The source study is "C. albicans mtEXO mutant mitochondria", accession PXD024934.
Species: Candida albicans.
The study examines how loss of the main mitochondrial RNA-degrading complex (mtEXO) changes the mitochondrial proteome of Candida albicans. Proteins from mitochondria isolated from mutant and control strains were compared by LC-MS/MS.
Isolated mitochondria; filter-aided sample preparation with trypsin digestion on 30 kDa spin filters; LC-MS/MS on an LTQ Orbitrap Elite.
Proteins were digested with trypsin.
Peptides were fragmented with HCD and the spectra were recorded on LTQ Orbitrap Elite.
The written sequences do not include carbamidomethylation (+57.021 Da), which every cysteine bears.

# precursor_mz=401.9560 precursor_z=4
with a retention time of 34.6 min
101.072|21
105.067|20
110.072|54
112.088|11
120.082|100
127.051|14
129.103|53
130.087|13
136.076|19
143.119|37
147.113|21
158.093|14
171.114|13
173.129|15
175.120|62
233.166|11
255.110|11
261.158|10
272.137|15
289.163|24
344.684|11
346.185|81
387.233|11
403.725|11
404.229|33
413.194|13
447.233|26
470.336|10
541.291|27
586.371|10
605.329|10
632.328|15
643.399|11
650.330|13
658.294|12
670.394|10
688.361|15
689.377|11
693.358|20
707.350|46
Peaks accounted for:
imm F: 120.082
y(3): 346.185
y(1): 175.120
imm H: 110.072
b(3): 404.229
b(4): 541.291
y(4): 447.233
y(2): 289.163
imm Q: 101.072
b(5): 688.361
y(2)-17: 272.137
y(1)-17: 158.093
internal-FQH: 413.194
y(7)-18: 658.294
imm R-17: 112.088
b(5)^2: 344.684
Best candidate: KFQHFIQGGDTGNR (confidence 99%)
PTMs: none; Chemical formula: C70H105N23O21; Share of listed intensity explained: 55%; Bond coverage: 7 of 13; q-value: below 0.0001; From protein: Large ribosomal subunit protein uL30 (RPL7A, A0A1D8PDL6); Observed mass: 1603.795 Da; Order taken from the database: K1-Q3, I6-D10